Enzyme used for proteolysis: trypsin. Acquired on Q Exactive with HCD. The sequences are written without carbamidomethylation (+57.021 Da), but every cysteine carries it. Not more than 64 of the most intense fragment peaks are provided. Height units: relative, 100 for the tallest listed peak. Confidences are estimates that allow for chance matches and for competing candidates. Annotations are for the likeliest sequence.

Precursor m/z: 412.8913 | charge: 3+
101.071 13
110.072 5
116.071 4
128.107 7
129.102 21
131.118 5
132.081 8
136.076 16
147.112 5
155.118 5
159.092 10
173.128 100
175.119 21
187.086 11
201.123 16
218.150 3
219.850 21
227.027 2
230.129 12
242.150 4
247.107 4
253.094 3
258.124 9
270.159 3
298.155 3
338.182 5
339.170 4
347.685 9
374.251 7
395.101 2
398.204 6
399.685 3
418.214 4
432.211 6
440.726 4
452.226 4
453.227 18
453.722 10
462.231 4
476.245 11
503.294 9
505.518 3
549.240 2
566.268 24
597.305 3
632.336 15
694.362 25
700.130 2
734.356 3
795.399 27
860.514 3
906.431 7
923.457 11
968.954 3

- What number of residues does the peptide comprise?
  Residue count: 10.

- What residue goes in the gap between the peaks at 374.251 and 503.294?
  Observed 129.043, residue mass 129.043, matched to glutamate (E).

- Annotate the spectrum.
  a2 173.128 | y6 795.399 | y1 175.119 | y7-H2O^2 453.227 | b2 201.123 | immonium Y 136.076 | y5 632.336 | immonium Q 101.071 | y7 923.457 | y7-NH3^2 453.722 | y4 503.294 | y3 374.251 | y7-NH3 906.431 | y6^2 398.204 | int(LQ) 242.150 | y7^2 462.231

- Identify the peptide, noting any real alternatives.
  1. LSLQYEEAKR (prob. 0.99)

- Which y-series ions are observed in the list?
  y1, y3, y4, y5, y6 and y7.